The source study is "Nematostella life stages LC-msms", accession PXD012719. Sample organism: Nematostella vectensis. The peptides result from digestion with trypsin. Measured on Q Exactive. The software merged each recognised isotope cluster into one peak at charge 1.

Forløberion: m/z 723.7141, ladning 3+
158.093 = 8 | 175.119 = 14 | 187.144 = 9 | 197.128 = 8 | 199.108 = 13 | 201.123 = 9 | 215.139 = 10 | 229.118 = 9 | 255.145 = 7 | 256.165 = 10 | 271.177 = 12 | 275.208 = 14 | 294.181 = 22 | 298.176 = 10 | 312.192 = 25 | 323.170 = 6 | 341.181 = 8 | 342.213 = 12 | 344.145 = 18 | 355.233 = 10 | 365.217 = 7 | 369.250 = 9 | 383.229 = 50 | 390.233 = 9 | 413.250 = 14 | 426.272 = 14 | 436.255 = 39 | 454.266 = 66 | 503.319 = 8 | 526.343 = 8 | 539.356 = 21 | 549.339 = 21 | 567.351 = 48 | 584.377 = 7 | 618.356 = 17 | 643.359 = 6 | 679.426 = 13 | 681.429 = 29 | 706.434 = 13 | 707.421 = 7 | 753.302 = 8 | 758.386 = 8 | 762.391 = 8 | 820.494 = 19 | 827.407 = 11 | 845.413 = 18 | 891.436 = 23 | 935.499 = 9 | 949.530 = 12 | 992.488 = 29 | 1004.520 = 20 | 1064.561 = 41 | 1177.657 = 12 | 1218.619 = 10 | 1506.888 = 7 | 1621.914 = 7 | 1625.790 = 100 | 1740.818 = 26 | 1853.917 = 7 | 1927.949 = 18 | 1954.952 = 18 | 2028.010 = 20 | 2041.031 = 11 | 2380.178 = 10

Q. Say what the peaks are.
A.
y2	275.208
y3	390.233
y4	503.319
y7	820.494
y8	949.530
y9	1064.561
y18	1927.949
y19	2041.031
b5	413.250
b7	643.359
b8	758.386
b9	845.413
b10	992.488
b9-18	827.407

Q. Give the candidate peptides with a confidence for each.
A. KLGGGMVDSFLDEGFLLDKK (confidence 0.99)

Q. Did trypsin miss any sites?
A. Uncut after K1 and K19; total 2.

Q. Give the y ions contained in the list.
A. y2, y3, y4, y7, y8, y9, y18 and y19.

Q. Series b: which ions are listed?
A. b5, b7, b8, b9 and b10.

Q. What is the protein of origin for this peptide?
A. T-complex protein 1 subunit beta (NEMVEDRAFT_v1g191440, A7SMT1), residues 202 to 221; it is shared, with other genes numbering 2.